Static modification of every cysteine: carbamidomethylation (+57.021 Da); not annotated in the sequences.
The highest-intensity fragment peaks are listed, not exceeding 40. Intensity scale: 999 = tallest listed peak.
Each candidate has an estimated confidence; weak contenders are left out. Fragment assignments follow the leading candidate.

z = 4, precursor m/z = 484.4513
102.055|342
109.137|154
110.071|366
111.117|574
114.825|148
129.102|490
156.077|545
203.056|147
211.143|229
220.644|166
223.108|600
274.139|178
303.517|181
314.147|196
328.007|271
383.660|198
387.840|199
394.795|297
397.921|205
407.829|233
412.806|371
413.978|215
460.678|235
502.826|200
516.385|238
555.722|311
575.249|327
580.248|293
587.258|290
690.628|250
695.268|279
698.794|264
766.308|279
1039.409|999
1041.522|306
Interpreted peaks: 102.055 is E immonium | 110.071 is H immonium | 156.077 is y1 | 223.108 is a2 | 314.147 is y3 | 383.660 is y7²⁺ | 555.722 is y11²⁺ | 580.248 is y5 | 695.268 is y6 | 766.308 is y7 | 1039.409 is y10
Top hit: SYKMADEAGSEADHEGTH
How sure: very likely, 90%
Explained intensity: 42%
Organism: Homo sapiens
Neutral mass: 1933.776 Da

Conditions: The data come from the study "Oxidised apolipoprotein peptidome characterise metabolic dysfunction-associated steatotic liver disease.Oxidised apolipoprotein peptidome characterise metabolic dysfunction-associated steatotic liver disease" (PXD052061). Source organism: Homo sapiens. Experimental condition: material: serum. Data were acquired on peptides that had not been treated with a protease. Measured on Q Exactive.